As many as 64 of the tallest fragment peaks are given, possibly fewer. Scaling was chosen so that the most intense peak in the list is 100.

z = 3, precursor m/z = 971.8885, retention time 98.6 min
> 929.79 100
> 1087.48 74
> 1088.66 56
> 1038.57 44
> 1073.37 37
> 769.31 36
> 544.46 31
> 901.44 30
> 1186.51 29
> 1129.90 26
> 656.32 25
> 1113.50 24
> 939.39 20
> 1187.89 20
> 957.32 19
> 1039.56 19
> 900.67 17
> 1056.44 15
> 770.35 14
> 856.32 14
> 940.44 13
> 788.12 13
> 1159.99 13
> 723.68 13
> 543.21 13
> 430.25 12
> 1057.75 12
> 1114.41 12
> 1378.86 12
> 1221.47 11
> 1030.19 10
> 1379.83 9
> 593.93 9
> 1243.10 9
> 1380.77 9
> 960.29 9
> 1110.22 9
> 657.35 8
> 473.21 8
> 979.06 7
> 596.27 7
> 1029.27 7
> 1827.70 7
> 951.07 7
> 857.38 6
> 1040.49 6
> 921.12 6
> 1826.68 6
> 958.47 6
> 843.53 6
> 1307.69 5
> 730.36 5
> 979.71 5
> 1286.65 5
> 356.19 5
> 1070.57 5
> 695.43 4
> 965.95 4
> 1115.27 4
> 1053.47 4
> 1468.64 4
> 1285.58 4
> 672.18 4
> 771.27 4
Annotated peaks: y2 (473.21) | b3 (543.21) | y7²⁺ (544.46) | y8²⁺ (593.93) | b4 (656.32) | b4 iso1 (657.35) | y4 (730.36) | b5 (769.31) | b5 iso1 (770.35) | y11²⁺ (788.12) | b6 (856.32) | b6 iso1 (857.38) | y13²⁺ (901.44) | y14²⁺ (929.79) | b7-H2O (939.39) | b7-H2O iso1 (940.44) | b7 (957.32) | b7 iso1 (958.47) | precursor-H2O³⁺ (965.95) | y15²⁺ (979.06) | y16²⁺ (1029.27) | b8-H2O (1038.57) | b8-H2O iso1 (1039.56) | b8 (1056.44) | y7-NH3 (1070.57) | y17²⁺ (1073.37) | y7 (1087.48) | y7 iso1 (1088.66) | b9 (1113.50) | b9 iso1 (1114.41) | y18²⁺ (1129.90) | y8 or y19²⁺ (1186.51) | b20²⁺ (1221.47) | y20²⁺ (1243.10) | y9 (1285.58) | b12 (1468.64) | b15 (1826.68) | b15 iso1 (1827.70)
Top candidate: (+229.16)-AELLISTVGPEEC(+57.02)VVPFLTRPK(+229.16)
Posterior probability: 99%
Other candidates: n/a
Modified residues: a TMT 6/10/11-plex tag on the N-terminus, carbamidomethylation on C13 and a TMT 6/10/11-plex tag on K22
Molecular formula: C127[13C]8H223N29[15N]2O37S
Calculated mass: 2912.6451 Da
Explained intensity: 78%
Cleavages seen: 15 of 21
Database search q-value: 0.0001
Protein match: Methionine--tRNA ligase, cytoplasmic (Mars1, Q68FL6)
Species: Mus musculus

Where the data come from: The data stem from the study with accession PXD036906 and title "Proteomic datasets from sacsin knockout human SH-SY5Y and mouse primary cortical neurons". Sample species: Mus musculus. The enzyme used for digestion was trypsin. These are CID spectra. Fragment masses are of low resolution, good to about 0.5 m/z.